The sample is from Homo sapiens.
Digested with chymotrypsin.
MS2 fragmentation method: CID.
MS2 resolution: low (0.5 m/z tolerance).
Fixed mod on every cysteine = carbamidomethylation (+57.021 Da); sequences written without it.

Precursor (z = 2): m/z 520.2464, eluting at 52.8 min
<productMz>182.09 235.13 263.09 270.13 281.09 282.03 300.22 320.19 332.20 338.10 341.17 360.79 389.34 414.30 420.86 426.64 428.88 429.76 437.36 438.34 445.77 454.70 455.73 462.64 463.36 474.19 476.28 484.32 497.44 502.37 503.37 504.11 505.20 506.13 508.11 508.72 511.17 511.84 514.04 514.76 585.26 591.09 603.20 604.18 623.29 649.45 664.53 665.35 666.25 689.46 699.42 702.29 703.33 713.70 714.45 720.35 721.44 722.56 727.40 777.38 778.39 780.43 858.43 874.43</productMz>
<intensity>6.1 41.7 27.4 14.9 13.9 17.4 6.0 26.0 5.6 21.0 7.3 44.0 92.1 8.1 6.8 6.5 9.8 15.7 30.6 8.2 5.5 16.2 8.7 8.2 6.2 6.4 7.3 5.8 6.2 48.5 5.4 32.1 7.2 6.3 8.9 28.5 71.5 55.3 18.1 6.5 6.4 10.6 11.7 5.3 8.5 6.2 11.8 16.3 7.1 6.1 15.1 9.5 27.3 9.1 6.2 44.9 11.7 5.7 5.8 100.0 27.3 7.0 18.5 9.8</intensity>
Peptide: DFGPGEVRY (confidence 99%)
Modifications: none
Mass error: +1.1 ppm
Bond coverage: 8 of 8
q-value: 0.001
Species: Homo sapiens
Observed mass: 1038.478 Da
Specificity: one end was not made by the enzyme
Residues the ladder does not order: none
Ion assignments:
  777.38 y7
  389.34 y7++
  511.17 prec-H2O++
  720.35 y6
  360.79 y6++
  235.13 a2
  437.36 y3
  263.09 b2
  703.33 y6-NH3
  778.39 y7 M+1
  320.19 b3 or y2-H2O
  338.10 y2
  858.43 b8
  429.76 b8++
  721.44 y6 M+1
  603.20 b6
  702.29 b7
  623.29 y5
  462.64 y8++
  438.34 y3 M+1
  474.19 b5
  585.26 b6-H2O
  182.09 y1
  604.18 b6 M+1